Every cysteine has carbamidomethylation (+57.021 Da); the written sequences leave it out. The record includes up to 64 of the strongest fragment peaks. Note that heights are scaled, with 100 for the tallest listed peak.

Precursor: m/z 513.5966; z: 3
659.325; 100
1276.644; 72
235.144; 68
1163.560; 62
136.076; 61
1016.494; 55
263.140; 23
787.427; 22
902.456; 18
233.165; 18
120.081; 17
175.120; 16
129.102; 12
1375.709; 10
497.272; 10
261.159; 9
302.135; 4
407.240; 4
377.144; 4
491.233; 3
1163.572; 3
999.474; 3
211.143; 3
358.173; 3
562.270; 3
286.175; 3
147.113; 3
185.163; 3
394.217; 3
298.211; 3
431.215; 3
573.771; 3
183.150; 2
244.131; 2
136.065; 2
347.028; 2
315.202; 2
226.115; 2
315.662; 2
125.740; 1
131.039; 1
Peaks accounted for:
- immonium F, 120.081
- immonium Y, 136.076
- y1, 175.120
- int(LF-CO), 233.165
- a2, 235.144
- int(DK), 244.131
- int(LF), 261.159
- b2, 263.140
- int(NDK), 358.173
- int(FND), 377.144
- y6++, 394.217
- y4, 562.270
- y9-NH3++, 573.771
- y5, 659.325
- y6, 787.427
- y7, 902.456
- y8-NH3, 999.474
- y8, 1016.494
- y9, 1163.560
- y10, 1276.644
- y11, 1375.709
Call: YVLFNDKPNSWR, medium or YVIFNDKPNSWR, very low
The sequence fits with Ile and with Leu.

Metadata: Organisms in this study: Spodoptera frugiperda and Trichoplusia ni. Conditions of this sample: strain: High Five; material: cells; extract: tryptic peptides, high pH reversed-phase prefractionated; method: MaxQuant Andromeda peak list, HCD FTMS. Enzymatic digestion was performed using trypsin. Note that fragments of known charge are reported as if singly charged.